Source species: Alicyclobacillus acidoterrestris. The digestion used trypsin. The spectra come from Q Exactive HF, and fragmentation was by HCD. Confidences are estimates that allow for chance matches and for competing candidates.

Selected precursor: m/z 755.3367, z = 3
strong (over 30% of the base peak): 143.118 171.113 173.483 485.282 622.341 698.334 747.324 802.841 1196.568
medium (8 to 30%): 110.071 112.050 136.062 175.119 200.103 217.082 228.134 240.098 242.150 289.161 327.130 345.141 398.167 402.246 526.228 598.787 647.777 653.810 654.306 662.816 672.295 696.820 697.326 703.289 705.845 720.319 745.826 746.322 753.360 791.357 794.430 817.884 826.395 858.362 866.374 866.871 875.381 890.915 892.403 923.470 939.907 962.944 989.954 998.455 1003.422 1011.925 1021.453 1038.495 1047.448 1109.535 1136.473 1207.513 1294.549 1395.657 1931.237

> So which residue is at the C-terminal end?
Arginine (R).

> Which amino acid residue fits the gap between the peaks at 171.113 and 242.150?
Difference 71.037, in line with alanine (A) (residue mass 71.037).

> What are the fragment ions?
175.119: y1 +R | 289.161: y2 +N | 402.246: y3 +L | 720.319: y5 +HT[+79.9663] | 791.357: y6 +A | 892.403: y7 +T | 1021.453: y8 +E | 1136.473: y9 +D | 1207.513: y10 +A | 1294.549: y11 +S | 647.777: y11^2 | 747.324: y13^2 +AQ | 875.381: y15^2 +QQ | 939.907: y16^2 +E | 1011.925: y18^2 +GS | 1047.448: y19^2 +A | 171.113: b2 +VA | 242.150: b3 +A | 485.282: y4-98 | 622.341: y5-98 | 703.289: y5-17 | 794.430: y7-98 | 923.470: y8-98 | 1038.495: y9-98 | 1109.535: y10-98 | 1196.568: y11-98 | 598.787: y11-98^2 | 662.816: y12-98^2 | 1395.657: y13-98 | 698.334: y13-98^2 | 802.841: y14-17^2 | 826.395: y15-98^2 | 866.374: y15-18^2 | 866.871: y15-17^2 | 890.915: y16-98^2 | 962.944: y18-98^2 | 998.455: y19-98^2 | 143.118: a2 | 200.103: int QA | 217.082: int SE | 228.134: int LN | 327.130: int SEQ-18 | 345.141: int SEQ | 110.071: immonium H

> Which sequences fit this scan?
VAAGSEQQAQSADETAHT[+79.9663]LNR (secure)